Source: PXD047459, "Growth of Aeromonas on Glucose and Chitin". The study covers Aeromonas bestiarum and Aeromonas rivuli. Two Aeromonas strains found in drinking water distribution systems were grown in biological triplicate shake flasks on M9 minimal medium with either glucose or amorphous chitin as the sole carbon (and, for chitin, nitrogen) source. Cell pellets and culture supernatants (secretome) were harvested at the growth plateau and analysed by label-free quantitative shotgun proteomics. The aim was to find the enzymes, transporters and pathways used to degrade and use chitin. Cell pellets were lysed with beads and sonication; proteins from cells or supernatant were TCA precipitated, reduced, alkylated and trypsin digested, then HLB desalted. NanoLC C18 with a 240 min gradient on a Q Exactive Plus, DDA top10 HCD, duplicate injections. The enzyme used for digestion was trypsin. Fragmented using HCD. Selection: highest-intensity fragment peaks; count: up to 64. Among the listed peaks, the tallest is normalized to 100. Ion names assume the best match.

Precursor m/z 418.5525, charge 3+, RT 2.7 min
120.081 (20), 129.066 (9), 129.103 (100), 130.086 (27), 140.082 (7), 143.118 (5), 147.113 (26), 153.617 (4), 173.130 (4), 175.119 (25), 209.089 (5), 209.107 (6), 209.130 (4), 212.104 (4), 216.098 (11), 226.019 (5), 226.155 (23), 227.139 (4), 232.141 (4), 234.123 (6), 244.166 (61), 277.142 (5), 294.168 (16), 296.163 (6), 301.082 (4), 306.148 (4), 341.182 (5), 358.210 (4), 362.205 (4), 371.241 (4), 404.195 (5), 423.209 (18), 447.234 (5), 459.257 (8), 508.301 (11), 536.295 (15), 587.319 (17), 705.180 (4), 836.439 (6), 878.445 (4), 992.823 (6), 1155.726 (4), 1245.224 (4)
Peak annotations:
* 147.113 = y1
* 244.166 = y2
* 358.210 = y3
* 459.257 = y4
* 587.319 = y6
* 294.168 = b2
* 423.209 = b3
* 536.295 = b4
* 129.103 = y1-H2O
* 130.086 = y1-NH3
* 226.155 = y2-H2O
* 227.139 = y2-NH3
* 341.182 = y3-NH3
* 277.142 = b2-NH3
* 508.301 = a4
* 129.066 = int(GA)
* 212.104 = int(NP)
* 216.098 = int(TN)
Likeliest peptide: HREIMGATNPK
Match confidence: very strong, 99%
Elemental formula: C52H88N18O16S; Theoretical neutral mass: 1252.6346 Da; Precursor mass error: +0.8 ppm; Intensity explained: 70%; Bonds covered: 8 of 10; Observed mass: 1252.636 Da